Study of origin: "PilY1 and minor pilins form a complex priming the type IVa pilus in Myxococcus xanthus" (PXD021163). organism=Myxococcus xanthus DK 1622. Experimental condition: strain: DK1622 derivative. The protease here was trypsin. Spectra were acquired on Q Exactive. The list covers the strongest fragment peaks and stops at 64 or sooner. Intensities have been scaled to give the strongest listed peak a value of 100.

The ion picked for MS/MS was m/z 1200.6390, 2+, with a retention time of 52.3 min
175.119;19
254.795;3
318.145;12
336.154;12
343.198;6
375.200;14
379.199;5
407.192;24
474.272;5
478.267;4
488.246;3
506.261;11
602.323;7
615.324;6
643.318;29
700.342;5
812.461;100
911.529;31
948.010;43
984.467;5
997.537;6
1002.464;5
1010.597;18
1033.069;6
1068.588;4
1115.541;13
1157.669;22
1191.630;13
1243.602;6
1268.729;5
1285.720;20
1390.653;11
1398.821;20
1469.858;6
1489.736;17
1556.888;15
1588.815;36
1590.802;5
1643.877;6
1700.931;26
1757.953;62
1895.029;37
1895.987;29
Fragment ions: y(1) 175.119, b(3)-H2O 318.145, b(3) 336.154, TAAV internal 343.198, y(3) 375.200, a(4) 379.199, b(4) 407.192, y(4) 474.272, a(5) 478.267, b(5)-H2O 488.246, b(5) 506.261, y(5) 602.323, a(6) 615.324, b(6) 643.318, b(7) 700.342, y(7) 812.461, y(8) 911.529, y(18)^2 948.010, b(11)-H2O 984.467, y(19)^2 997.537, b(11) 1002.464, y(9) 1010.597, y(20)^2 1033.069, y(21)^2 1068.588, b(12) 1115.541, y(10) 1157.669, prec-H2O^2 1191.630, b(13) 1243.602, y(11) 1285.720, b(14) 1390.653, y(12) 1398.821, y(13) 1469.858, b(15) 1489.736, y(14) 1556.888, b(16) 1588.815, y(16) 1700.931, y(17) 1757.953, y(18) 1895.029
Candidates:
1. YTAAVHGGSSALQFVVPIQVAER [99%]
Mods: none
Elemental formula: C108H170N30O32
Precursor mass error: +1.5 ppm
Share of listed intensity explained: 93%
Backbone bonds with an ion: 18 of 22
Protein match: Invertase recombinase-like protein (MXAN_6270, Q1CYX4)
Measured neutral mass: 2399.263 Da
Stretches of unproven order: Y1-T2, G8-S9, P17-I18, A21-E22